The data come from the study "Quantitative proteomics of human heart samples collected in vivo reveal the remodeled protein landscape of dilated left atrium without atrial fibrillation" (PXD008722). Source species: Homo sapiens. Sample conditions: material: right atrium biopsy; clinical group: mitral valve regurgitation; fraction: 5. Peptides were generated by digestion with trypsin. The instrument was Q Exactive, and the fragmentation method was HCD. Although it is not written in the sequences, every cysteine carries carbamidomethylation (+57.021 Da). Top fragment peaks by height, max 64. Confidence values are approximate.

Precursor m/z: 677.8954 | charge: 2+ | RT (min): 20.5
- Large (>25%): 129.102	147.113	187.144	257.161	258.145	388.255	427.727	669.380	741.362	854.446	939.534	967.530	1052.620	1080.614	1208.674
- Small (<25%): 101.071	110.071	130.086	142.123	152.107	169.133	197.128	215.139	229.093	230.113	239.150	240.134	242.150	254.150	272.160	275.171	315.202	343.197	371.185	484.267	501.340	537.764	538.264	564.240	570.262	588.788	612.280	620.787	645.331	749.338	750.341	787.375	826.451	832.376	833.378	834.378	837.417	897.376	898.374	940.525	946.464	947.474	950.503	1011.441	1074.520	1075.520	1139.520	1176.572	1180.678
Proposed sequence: RAQQEQLLLQK (confidence 99%)
Monoisotopic mass: 1353.7728 Da
Error: +2.5 ppm
Explained intensity: 62%
From protein: PALM2-AKAP2 fusion protein (PALM2AKAP2, Q9Y2D5)
Species: Homo sapiens
Neutral mass: 1353.776 Da
Marked peaks:
101.071  Q immonium
129.102  y1-H2O
130.086  y1-NH3
147.113  y1
242.150  int QL
257.161  y2-H2O
258.145  y2-NH3
275.171  y2
371.185  b6^2
388.255  y3
427.727  b7^2
501.340  y4
669.380  parent-NH3^2
741.362  b6
826.451  a7
837.417  b7-NH3
854.446  b7
939.534  a8
950.503  b8-NH3
967.530  b8
1052.620  a9
1080.614  b9
1180.678  a10
1208.674  b10
Likely interfering peptide: LTGAIM[+15.9949]HYGNMK (2+, m/z 676.33): b2 215.139, b3 272.160, b4 343.197, y5 612.280, y6 749.338